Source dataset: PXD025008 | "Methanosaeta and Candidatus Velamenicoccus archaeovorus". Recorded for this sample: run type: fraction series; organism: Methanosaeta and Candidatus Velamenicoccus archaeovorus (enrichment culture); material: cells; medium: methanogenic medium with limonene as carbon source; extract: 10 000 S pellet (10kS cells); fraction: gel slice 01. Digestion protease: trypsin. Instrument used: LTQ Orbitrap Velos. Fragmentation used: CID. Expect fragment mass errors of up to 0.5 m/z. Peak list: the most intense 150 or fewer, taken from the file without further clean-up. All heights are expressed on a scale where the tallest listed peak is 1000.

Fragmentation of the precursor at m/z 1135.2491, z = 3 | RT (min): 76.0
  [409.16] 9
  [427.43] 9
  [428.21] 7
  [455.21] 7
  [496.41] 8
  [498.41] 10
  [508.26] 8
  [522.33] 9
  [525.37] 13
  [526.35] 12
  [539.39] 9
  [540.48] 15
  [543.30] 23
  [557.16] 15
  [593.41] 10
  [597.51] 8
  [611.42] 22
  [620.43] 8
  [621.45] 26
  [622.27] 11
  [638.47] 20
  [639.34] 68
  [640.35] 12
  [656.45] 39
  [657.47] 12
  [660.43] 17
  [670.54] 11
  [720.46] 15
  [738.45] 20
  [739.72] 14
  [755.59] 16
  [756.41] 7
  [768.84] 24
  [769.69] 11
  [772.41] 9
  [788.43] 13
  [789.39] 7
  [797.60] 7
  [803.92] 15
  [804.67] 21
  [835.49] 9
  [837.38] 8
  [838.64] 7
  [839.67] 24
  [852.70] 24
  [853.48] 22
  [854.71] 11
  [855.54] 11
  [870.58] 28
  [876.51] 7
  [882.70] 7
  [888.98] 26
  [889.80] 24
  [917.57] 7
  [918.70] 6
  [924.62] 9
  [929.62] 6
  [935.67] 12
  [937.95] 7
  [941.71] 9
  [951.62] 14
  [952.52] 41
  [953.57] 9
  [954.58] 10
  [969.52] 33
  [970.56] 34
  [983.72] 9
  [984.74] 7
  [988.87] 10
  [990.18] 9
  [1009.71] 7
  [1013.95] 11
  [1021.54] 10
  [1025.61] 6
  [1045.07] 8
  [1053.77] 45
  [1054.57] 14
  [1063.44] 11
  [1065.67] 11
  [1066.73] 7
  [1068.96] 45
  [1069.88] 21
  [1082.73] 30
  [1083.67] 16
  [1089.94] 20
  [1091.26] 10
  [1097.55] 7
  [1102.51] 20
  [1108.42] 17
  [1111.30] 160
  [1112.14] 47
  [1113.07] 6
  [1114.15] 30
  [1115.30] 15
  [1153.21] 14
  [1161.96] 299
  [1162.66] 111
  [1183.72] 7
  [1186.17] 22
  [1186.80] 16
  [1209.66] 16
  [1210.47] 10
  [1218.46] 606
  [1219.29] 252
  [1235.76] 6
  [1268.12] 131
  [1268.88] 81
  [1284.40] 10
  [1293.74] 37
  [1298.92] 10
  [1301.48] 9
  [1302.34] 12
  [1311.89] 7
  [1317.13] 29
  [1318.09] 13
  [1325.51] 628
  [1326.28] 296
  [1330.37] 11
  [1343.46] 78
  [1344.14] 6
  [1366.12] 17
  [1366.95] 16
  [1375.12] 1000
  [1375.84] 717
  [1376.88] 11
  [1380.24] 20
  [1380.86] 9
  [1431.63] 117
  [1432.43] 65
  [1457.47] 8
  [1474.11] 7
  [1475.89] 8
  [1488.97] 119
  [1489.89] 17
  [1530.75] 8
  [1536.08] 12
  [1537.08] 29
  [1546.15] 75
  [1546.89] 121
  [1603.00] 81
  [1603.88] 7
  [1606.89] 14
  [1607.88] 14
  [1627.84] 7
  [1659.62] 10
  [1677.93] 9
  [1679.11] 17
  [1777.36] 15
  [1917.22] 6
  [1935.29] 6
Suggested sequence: VTLDNIVDVITDETVVAAGEM(ox)ITAEKAEALEK
Confidence in the match: near certain
Elemental formula: C146H247N35O55S | Intensity explained: 50% | Cleavages seen: 10 of 31 | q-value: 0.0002 | Measured neutral mass: 3402.725 Da
Peak annotations:
  888.98 y17^2+
  1053.77 y20^2+
  1111.30 y21^2+
  1161.96 y22^2+
  1218.46 y23^2+
  1268.12 y24^2+
  1325.51 y25^2+
  1375.12 y26^2+
  1431.63 y27^2+
  1546.15 y29^2+
  543.30 b5
  656.45 b6
  870.58 b8
  969.52 b9
  1082.73 b10
  970.56 y9-H2O
  638.47 b6-H2O
  639.34 b6-NH3
  738.45 b7-NH3
  952.52 b9-NH3
  640.35 b6-NH3 iso1
  657.47 b6 iso1
  953.57 b9-NH3 iso1
  1083.67 b10 iso1